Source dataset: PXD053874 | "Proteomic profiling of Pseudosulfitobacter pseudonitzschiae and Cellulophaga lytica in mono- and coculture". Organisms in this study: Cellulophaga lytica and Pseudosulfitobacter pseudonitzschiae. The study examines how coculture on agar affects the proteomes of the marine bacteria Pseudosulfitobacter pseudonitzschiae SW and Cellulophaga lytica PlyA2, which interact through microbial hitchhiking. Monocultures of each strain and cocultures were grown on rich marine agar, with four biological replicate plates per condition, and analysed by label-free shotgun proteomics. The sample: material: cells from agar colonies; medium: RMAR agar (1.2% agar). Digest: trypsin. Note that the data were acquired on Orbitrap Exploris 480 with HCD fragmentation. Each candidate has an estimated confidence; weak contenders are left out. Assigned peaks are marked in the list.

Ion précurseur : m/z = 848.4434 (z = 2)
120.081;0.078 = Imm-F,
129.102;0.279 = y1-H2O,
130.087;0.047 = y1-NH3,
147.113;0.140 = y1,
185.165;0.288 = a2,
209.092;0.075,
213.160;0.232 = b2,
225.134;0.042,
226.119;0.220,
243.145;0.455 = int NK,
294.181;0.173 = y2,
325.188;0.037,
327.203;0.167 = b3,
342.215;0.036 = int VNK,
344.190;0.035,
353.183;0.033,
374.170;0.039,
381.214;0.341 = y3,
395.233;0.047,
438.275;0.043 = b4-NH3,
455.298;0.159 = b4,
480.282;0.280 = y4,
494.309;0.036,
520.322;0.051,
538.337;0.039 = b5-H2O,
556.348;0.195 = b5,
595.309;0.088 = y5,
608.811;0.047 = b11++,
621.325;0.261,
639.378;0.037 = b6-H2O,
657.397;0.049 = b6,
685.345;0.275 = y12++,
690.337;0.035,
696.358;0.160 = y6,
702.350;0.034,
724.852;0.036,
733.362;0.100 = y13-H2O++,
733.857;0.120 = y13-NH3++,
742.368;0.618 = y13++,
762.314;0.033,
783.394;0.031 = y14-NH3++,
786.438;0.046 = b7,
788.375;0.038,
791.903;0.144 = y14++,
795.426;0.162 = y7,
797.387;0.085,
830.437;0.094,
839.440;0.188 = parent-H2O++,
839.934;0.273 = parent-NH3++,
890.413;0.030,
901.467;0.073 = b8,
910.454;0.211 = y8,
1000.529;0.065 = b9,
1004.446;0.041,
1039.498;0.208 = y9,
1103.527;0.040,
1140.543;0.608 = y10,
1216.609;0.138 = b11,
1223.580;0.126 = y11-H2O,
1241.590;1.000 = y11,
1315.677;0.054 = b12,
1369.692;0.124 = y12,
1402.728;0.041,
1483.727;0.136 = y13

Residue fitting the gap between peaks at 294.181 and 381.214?
Observed difference: 87.033. Matching residue: serine (S). Residue mass: 87.032.

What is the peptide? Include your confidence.
* LVNKTTEDVTDVSFK, probability 99%

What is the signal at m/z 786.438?
Peak m/z 786.438 -> b7: the first 7 residues (LVNKTTE), charge 1+.

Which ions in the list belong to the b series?
b2, b3, b4, b5, b6, b7, b8, b9, b11 and b12.

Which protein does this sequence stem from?
Cytochrome c oxidase accessory protein CcoG (Celly_2053, F0REA0, Cellulophaga lytica), residues 388 to 402.

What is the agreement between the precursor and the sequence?
By calculation the m/z is 848.4436, which means an error of -0.3 ppm.